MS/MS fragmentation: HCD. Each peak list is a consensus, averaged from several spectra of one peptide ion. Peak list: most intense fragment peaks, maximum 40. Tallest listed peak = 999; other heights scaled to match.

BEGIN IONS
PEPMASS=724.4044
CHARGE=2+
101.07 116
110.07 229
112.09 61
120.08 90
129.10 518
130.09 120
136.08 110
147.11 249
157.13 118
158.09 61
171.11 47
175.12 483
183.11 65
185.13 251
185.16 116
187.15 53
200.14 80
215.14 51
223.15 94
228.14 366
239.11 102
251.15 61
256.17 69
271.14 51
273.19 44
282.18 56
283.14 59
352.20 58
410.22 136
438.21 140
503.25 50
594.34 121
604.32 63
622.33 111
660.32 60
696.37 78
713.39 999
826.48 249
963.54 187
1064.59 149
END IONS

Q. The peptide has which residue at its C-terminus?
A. Arginine, written R.

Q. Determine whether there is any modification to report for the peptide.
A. No modifications to list.

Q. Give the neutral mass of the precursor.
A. That works out to 1446.794 Da: (m/z − 1.00728) × 2.

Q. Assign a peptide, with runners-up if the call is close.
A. LAAQTHIPLAAGER (confident)

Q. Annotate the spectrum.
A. imm. Q = 101.07, imm. H = 110.07, imm. R-NH3 = 112.09, a2 = 157.13, y1-NH3 = 158.09, y1 = 175.12, b2 = 185.13, internal HI-CO = 223.15, internal TH = 239.11, internal HI = 251.15, b3 = 256.17, internal AAQ = 271.14, internal PLA = 282.18, internal THI = 352.20, internal AQTH = 438.21, y5 = 503.25, a6 = 594.34, b6-H2O = 604.32, b6 = 622.33, y7-NH3 = 696.37, y7 = 713.39, y8 = 826.48, y9 = 963.54, y10 = 1064.59